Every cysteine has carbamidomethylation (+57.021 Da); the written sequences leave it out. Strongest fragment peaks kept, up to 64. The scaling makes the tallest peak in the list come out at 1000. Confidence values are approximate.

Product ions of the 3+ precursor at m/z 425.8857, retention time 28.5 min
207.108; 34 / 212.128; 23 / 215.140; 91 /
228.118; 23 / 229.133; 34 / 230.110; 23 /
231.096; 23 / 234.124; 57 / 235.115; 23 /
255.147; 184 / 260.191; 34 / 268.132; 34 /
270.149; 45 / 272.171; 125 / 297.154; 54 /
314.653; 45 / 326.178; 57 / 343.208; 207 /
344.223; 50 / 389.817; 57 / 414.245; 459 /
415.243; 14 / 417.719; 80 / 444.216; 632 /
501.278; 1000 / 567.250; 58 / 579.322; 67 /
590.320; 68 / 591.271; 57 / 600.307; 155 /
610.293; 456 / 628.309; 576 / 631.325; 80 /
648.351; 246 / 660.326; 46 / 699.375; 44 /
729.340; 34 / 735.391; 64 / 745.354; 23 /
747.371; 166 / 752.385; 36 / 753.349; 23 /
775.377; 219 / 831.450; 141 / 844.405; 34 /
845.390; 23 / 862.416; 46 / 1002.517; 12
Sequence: RGTEPSFSAAPR
Posterior probability: 0.99
PTMs: none
Theoretical neutral mass: 1274.6367 Da
Precursor error: -1.2 ppm
Bond coverage: 7 of 11
Fragment matches: 501.278: y5 | 444.216: b4 | 628.309: b6 | 414.245: y4 | 610.293: b6-H2O | 648.351: y6 | 775.377: b7 | 343.208: y3 | 255.147: y2-NH3 | 600.307: a6 | 272.171: y2 | 631.325: y6-NH3 | 735.391: y7 | 326.178: y3-NH3 | 862.416: b8 | 314.653: b6(2+) | 844.405: b8-H2O | 231.096: int(TE) | 845.390: b8-NH3

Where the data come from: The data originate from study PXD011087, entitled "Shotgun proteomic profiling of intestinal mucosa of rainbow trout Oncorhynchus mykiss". In terms of species, the sample is from Oncorhynchus mykiss. Rainbow trout were bath-exposed to Yersinia ruckeri biotype 1 (CSF007-82) or biotype 2 (A7959-11), or mock-exposed to sterile broth, and the posterior intestinal mucosa was sampled to profile proteome changes. Pools of three fish form three biological replicates per group; these runs are the information-dependent acquisition runs at 3 days post exposure. Experimental condition: material: posterior intestinal mucosa; treatment: mock exposure (sterile tryptic soya broth); time: 3 days post exposure; extract: FASP tryptic digest. Cleaved with trypsin. Acquisition was done on TripleTOF 5600.